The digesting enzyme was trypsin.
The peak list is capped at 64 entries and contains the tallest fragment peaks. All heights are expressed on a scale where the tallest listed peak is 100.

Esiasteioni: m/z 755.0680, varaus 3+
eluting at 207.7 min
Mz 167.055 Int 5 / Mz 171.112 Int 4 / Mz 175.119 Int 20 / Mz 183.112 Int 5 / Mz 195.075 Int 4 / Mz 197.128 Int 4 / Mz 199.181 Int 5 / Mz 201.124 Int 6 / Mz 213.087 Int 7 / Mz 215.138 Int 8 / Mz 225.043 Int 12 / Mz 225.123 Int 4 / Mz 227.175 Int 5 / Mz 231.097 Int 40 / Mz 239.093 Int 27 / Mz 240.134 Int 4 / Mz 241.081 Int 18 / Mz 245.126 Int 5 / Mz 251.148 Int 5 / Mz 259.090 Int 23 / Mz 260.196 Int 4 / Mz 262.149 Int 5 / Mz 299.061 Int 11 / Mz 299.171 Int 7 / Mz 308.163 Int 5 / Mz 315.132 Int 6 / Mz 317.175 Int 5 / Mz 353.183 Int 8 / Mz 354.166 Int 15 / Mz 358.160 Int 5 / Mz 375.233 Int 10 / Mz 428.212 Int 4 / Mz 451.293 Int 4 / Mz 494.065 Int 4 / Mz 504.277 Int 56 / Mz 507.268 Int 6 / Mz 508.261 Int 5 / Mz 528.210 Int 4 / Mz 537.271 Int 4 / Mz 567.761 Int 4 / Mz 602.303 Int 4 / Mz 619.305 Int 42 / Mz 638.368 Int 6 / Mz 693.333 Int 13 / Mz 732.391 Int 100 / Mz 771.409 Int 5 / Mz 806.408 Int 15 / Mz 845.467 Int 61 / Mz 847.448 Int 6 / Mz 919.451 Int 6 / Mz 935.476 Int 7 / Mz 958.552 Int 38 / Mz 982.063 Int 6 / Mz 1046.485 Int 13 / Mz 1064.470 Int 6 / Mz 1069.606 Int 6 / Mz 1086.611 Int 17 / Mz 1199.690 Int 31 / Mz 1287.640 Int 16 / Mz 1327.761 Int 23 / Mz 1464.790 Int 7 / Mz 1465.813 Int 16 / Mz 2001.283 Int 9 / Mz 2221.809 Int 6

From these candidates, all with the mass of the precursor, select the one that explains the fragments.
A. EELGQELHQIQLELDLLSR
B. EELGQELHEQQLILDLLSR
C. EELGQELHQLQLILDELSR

EELGQELHQLQLILDELSR, option C. The number of matched b and y ions is 10 for A, 6 for B and 13 for C.

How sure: firm, 99%
What each peak is: y1 +R (175.119) | y2 +S (262.149) | y3 +L (375.233) | y4 +E (504.277) | y5 +D (619.305) | y6 +L (732.391) | y7 +I (845.467) | y8 +L (958.552) | y9 +Q (1086.611) | y10 +L (1199.690) | y11 +Q (1327.761) | y12 +H (1464.790) | b2 +EE (259.090) | y2-NH3 (245.126) | y9-NH3 (1069.606) | b2-H2O (241.081) | b3-H2O (354.166) | b9-H2O (1046.485) | b11-H2O (1287.640) | a2 (231.097) | int. LG (171.112) | int. LS-H2O (183.112) | int. LI-CO (199.181) | int. LS (201.124) | int. LI (227.175) | int. LH (251.148) | int. LGQ (299.171) | int. LDE (358.160) | int. ELGQ (428.212) | int. HQLQ (507.268)